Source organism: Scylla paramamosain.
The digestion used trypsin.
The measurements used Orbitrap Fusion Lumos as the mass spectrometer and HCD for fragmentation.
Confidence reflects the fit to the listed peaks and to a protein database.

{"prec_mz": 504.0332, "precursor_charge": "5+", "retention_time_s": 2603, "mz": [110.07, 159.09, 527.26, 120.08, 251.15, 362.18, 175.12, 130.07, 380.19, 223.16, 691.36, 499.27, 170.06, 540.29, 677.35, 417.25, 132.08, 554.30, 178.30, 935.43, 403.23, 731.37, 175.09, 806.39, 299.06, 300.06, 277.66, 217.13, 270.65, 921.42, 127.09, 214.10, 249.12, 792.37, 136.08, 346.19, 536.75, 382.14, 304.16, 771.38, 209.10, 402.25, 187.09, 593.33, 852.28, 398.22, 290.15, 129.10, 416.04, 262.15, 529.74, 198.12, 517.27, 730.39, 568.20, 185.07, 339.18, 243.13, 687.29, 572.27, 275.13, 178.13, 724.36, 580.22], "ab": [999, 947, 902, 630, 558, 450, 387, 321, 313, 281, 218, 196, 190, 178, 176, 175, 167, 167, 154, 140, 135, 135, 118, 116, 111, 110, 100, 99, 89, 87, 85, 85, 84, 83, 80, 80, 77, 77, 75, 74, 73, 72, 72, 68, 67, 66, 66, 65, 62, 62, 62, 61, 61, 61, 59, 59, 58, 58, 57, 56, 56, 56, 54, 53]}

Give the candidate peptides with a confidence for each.
1. HLEFPFWWDDAHEDHHIER, 0.90

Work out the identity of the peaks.
y1	175.12
y2	304.16
y3	417.25
y4	554.30
y4++	277.66
y5	691.36
y5++	346.19
y6	806.39
y7	935.43
y8++	536.75
b2	251.15
b3	380.19
b4	527.26
b6	771.38
b8++	572.27
b3-H2O	362.18
a2	223.16
a4	499.27
int. AH	209.10
int. LE	243.13
int. HH	275.13
int. HED	382.14
imm(H)	110.07
imm(F)	120.08
imm(W)	159.09

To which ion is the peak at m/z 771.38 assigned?
m/z 771.38 is labelled b6, which refers to the first 6 residues (HLEFPF), charge 1+.

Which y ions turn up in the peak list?
y1, y2, y3, y4, y5, y6, y7 and y8.

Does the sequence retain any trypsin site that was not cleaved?
No.